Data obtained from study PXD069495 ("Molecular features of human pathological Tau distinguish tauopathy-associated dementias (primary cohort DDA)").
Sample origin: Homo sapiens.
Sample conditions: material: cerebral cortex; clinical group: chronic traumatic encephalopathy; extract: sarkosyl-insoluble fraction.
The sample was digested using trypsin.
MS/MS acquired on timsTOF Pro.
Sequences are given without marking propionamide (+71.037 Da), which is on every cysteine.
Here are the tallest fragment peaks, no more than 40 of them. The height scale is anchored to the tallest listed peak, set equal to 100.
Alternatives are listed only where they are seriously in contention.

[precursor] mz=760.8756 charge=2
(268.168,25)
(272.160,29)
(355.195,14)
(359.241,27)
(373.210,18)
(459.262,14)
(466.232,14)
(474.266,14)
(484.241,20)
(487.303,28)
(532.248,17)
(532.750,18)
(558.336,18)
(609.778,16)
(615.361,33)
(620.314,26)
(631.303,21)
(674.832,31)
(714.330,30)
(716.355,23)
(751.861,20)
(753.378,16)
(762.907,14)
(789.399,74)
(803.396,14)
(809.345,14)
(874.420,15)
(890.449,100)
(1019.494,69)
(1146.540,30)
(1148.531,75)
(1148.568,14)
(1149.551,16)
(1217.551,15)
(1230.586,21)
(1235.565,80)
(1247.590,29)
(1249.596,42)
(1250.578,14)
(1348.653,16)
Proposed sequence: ATLSEETCQQLAR [high, 99%]
Theoretical neutral mass: 1519.7301 Da
Mass error: +4.3 ppm
Backbone bonds with an ion: 9 of 12
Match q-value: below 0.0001
From protein: 3',5'-cyclic-AMP phosphodiesterase 4A (PDE4A, P27815)
Protein positions: 220-232
Species: Homo sapiens
Neutral mass: 1519.737 Da
Stretches of unproven order: A1-T2, L11-R13
Annotation:
(268.168,25) "b3-H2O"
(272.160,29) "unassigned"
(355.195,14) "b4-H2O"
(359.241,27) "y3"
(373.210,18) "b4"
(459.262,14) "unassigned"
(466.232,14) "unassigned"
(474.266,14) "unassigned"
(484.241,20) "b5-H2O"
(487.303,28) "y4"
(532.248,17) "unassigned"
(532.750,18) "unassigned"
(558.336,18) "unassigned"
(609.778,16) "y10-NH3++"
(615.361,33) "y5"
(620.314,26) "unassigned"
(631.303,21) "b6"
(674.832,31) "y11++"
(714.330,30) "b7-H2O"
(716.355,23) "y12-H2O++"
(751.861,20) "p-H2O++"
(753.378,16) "unassigned"
(762.907,14) "unassigned"
(789.399,74) "y6"
(803.396,14) "unassigned"
(809.345,14) "unassigned"
(874.420,15) "unassigned"
(890.449,100) "y7"
(1019.494,69) "y8"
(1146.540,30) "unassigned"
(1148.531,75) "y9"
(1148.568,14) "unassigned"
(1149.551,16) "unassigned"
(1217.551,15) "y10-H2O"
(1230.586,21) "unassigned"
(1235.565,80) "y10"
(1247.590,29) "unassigned"
(1249.596,42) "unassigned"
(1250.578,14) "unassigned"
(1348.653,16) "y11"